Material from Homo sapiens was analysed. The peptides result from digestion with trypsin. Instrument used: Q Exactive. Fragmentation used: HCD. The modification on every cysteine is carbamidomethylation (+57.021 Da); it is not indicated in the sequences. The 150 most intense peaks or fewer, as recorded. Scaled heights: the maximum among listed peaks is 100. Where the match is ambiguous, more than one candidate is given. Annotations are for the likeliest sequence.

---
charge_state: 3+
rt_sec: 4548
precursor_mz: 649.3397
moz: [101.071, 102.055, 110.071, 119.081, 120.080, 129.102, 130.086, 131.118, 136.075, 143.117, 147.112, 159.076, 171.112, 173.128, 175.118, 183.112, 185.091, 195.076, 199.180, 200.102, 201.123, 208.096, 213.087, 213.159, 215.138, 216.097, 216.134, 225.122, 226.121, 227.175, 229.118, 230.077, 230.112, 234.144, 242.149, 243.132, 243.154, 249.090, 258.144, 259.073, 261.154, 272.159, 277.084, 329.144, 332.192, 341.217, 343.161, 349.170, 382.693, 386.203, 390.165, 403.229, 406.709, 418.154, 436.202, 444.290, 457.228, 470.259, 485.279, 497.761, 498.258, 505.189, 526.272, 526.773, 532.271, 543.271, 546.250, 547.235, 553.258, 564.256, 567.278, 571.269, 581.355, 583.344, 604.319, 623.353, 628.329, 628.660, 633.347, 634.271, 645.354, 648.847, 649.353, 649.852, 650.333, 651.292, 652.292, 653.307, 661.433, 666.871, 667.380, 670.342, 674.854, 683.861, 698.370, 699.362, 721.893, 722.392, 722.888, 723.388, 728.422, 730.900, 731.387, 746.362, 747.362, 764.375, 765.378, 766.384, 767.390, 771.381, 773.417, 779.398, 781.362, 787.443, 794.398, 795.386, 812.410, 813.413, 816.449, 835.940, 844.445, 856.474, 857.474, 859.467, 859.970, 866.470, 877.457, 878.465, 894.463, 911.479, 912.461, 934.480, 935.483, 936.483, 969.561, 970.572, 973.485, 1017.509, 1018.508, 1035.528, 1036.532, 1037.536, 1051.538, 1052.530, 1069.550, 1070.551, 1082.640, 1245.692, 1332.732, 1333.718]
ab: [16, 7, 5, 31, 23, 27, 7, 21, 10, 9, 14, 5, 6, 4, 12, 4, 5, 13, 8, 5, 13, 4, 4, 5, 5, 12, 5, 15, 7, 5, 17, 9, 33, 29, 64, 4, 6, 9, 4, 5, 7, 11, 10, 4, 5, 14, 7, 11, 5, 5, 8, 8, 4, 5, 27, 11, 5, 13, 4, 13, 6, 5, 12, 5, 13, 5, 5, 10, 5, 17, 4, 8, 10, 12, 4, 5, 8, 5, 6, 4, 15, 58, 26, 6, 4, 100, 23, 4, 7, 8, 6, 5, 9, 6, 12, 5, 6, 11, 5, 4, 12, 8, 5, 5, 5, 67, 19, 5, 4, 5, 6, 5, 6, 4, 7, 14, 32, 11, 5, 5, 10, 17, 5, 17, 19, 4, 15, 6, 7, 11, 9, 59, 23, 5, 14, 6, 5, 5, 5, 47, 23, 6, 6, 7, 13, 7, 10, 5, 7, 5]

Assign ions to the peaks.
| m/z | ion |
|---|---|
| 651.292 | y6+ |
| 764.375 | y7+ |
| 242.149 | b2+ |
| 934.480 | y9+ |
| 1035.528 | y10+ |
| 812.410 | b7+ |
| 234.144 | y2+ |
| 436.202 | y4+ |
| 129.102 | y1-H2O+ |
| 652.292 | y6+ M+1 |
| 935.483 | y9+ M+1 |
| 1036.532 | y10+ M+1 |
| 765.378 | y7+ M+1 |
| 229.118 | int(VE) |
| 564.256 | y5+ |
| 101.071 | Q immonium |
| 877.457 | y8+ |
| 225.122 | b2-NH3+ |
| 341.217 | b3+ |
| 147.112 | y1+ |
| 795.386 | b7-NH3+ |
| 470.259 | b4+ |
| 1069.550 | b10+ |
| 201.123 | int(VT) |
| 216.097 | int(SQ) |
| 583.344 | b5+ |
| 698.370 | b6+ |
| 272.159 | int(TGL) |
| 813.413 | b7+ M+1 |
| 349.170 | y3+ |
| 911.479 | b8+ |
| 547.235 | y5-NH3+ |
| 143.117 | int(GL-CO) |
| 230.077 | int(DN) |
| 199.180 | int(LL-CO) |
| 343.161 | int(LDN) |
| 130.086 | y1-NH3+ |
| 102.055 | E immonium |
| 794.398 | b7-H2O+ |
| 1070.551 | b10+ M+1 |
| 1052.530 | b10-NH3+ |
| 243.154 | b2+ M+1 |
| 1037.536 | y10+ M+2 |
| 878.465 | y8+ M+1 |
| 1051.538 | b10-H2O+ |
| 171.112 | int(GL) |
| 227.175 | int(LL) |
| 546.250 | y5-H2O+ |
| 746.362 | y7-H2O+ |
| 159.076 | int(TG) |
| 936.483 | y9+ M+2 |
| 1017.509 | y10-H2O+ |
| 418.154 | int(SQSD) |
| 766.384 | y7+ M+2 |
| 457.228 | int(VELD) |
| 747.362 | y7-H2O+ M+1 |
| 1018.508 | y10-H2O+ M+1 |
| 216.134 | y2-H2O+ |
| 215.138 | int(EL-CO) |
| 382.693 | y7++ |
| 173.128 | int(VT-CO) |
| 767.390 | y7+ M+3 |
| 329.144 | int(DNV) |
| 258.144 | int(VTG) |
| 634.271 | y6-NH3+ |
| 243.132 | int(EL) |
| 183.112 | int(VT-H2O) |

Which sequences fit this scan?
LQVELDNVTGLLSQSDSK, almost certain, 99%

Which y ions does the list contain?
y1, y2, y3, y4, y5, y6, y7, y8, y9 and y10.

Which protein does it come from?
Myosin-9 (MYH9, P35579), residues 1278 to 1295.

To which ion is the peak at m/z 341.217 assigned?
For m/z 341.217, the assignment is b3+: the first 3 residues (LQV), charge 1+.